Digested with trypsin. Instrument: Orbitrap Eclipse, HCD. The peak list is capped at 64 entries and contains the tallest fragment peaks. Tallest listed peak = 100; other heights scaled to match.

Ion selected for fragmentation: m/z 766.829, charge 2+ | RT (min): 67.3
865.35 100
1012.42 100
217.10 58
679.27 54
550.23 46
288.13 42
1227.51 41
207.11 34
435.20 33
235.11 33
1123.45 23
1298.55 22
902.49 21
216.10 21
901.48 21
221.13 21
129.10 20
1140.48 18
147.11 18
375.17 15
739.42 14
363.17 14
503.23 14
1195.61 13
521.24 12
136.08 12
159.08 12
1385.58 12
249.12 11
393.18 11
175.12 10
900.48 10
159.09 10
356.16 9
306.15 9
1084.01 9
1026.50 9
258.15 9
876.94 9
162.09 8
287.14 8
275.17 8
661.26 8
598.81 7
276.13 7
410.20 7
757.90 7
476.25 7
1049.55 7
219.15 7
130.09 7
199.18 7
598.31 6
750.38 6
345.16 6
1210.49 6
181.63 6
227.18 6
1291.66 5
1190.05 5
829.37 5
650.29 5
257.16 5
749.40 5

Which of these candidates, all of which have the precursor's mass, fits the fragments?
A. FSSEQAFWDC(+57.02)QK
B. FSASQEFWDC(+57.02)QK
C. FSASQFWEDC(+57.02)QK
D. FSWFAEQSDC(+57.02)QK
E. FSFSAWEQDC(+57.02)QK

Which one? C, FSASQFWEDC(+57.02)QK. Matched b and y ions by option: 7 for A, 13 for B, 15 for C, 7 for D and 7 for E.

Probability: 99%
Peak labels: 147.11 = y1; 275.17 = y2; 435.20 = y3; 550.23 = y4; 679.27 = y5; 865.35 = y6; 1012.42 = y7; 1140.48 = y8; 1227.51 = y9; 1298.55 = y10; 1385.58 = y11; 235.11 = b2; 306.15 = b3; 393.18 = b4; 521.24 = b5; 129.10 = y1-H2O; 130.09 = y1-NH3; 257.16 = y2-H2O; 258.15 = y2-NH3; 661.26 = y5-H2O; 1123.45 = y8-NH3; 1210.49 = y9-NH3; 217.10 = b2-H2O; 288.13 = b3-H2O; 375.17 = b4-H2O; 503.23 = b5-H2O; 650.29 = b6-H2O; 207.11 = a2; 159.08 = int SA; 216.10 = int SQ; 276.13 = int QF; 287.14 = int ASQ; 345.16 = int SQF-H2O; 363.17 = int SQF; 159.09 = immonium W